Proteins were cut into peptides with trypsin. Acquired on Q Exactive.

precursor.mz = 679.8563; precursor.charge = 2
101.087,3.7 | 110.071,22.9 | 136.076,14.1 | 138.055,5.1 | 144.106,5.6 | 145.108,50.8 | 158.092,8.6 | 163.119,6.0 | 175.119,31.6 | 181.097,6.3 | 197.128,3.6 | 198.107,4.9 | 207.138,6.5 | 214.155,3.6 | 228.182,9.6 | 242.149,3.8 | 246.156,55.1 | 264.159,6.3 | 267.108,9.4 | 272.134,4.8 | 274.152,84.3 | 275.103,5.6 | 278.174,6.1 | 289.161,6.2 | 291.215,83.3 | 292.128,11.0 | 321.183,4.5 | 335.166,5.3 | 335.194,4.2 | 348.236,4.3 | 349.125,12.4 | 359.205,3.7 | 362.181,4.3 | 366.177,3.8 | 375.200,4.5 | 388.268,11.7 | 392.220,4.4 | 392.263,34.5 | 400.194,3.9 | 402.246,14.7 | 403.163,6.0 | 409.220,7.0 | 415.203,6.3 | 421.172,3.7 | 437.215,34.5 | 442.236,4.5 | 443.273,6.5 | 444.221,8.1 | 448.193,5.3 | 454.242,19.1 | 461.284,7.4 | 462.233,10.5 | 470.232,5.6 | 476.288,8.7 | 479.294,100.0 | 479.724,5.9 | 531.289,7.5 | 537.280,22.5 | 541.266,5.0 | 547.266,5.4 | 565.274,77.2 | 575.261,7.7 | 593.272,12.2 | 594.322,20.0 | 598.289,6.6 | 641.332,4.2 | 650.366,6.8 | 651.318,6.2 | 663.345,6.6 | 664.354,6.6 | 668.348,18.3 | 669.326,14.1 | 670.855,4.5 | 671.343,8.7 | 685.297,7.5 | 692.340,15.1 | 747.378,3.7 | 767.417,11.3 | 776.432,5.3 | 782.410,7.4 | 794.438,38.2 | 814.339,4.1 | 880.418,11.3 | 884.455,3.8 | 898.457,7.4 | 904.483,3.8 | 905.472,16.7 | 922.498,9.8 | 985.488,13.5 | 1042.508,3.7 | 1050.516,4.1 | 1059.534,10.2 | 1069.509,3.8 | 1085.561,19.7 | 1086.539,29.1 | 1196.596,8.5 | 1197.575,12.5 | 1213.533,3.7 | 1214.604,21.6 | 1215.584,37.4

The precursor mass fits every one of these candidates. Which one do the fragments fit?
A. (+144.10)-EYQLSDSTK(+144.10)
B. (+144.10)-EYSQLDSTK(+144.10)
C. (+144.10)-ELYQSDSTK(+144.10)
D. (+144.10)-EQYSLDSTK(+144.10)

Pick A, (+144.10)-EYQLSDSTK(+144.10).

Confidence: 0.99
Ion assignments: 291.215 = y1; 392.263 = y2; 479.294 = y3; 594.322 = y4; 794.438 = y6; 922.498 = y7; 1085.561 = y8; 274.152 = b1; 437.215 = b2; 565.274 = b3; 880.418 = b6; 461.284 = y3-H2O; 663.345 = y5-H2O; 776.432 = y6-H2O; 904.483 = y7-H2O; 905.472 = y7-NH3; 547.266 = b3-H2O; 747.378 = b5-H2O; 246.156 = a1; 409.220 = a2; 537.280 = a3; 670.855 = precursor-H2O++; 671.343 = precursor-NH3++; 214.155 = internal QL-CO; 242.149 = internal QL; 292.128 = internal YQ; 136.076 = immonium Y; 145.108 = whole tag